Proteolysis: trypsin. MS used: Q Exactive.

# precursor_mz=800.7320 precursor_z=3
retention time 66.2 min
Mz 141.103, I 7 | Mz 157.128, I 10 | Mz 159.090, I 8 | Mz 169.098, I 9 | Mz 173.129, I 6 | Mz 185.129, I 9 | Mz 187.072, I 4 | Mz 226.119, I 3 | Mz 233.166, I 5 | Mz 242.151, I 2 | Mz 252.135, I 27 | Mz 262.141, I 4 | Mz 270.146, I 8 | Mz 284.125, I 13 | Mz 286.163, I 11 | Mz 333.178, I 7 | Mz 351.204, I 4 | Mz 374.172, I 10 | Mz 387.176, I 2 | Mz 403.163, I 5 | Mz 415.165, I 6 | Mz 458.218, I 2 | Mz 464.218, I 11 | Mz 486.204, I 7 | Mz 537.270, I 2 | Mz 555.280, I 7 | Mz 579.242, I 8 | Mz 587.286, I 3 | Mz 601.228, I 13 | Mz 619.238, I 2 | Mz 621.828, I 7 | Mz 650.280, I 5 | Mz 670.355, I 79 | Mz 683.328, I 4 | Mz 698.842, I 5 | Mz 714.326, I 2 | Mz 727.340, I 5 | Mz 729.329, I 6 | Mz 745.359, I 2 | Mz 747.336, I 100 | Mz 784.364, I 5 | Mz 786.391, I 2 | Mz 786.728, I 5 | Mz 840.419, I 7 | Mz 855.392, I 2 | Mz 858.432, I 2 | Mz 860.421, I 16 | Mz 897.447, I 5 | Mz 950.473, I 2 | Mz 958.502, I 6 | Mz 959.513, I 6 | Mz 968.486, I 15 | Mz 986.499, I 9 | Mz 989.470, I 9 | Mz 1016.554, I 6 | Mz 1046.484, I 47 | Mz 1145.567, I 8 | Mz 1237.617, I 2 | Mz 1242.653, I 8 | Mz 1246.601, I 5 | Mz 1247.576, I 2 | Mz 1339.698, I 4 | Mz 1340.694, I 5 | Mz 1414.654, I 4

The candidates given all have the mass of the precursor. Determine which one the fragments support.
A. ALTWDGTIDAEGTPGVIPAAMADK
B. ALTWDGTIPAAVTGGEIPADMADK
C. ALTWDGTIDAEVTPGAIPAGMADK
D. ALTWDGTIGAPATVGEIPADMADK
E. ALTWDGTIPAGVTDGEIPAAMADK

D fits best. In terms of matched b and y ions, the counts are 7 for A, 14 for B, 7 for C, 17 for D and 7 for E.

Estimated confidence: almost certain
Fragment matches: 141.103 (int AP-CO), 159.090 (imm W), 169.098 (int AP), 185.129 (b2), 187.072 (int GE), 226.119 (int GAP), 242.151 (int IGA), 252.135 (int PAT-H2O), 262.141 (y2), 270.146 (int PAT), 284.125 (int PAD), 333.178 (y3), 374.172 (y7^2), 403.163 (int TWD), 415.165 (int PADM), 464.218 (y4), 486.204 (int PADMA), 555.280 (int PATVGE), 579.242 (y5), 587.286 (b5), 601.228 (int PADMAD), 650.280 (y6), 698.842 (y14-H2O^2), 727.340 (b7-H2O), 729.329 (y7-H2O), 745.359 (b7), 747.336 (y7), 840.419 (b8-H2O), 858.432 (b8), 860.421 (y8), 897.447 (b9-H2O), 958.502 (a10), 959.513 (a10 iso1), 968.486 (b10-H2O), 986.499 (b10), 989.470 (y9), 1046.484 (y10), 1145.567 (y11), 1237.617 (b13-H2O), 1246.601 (y12)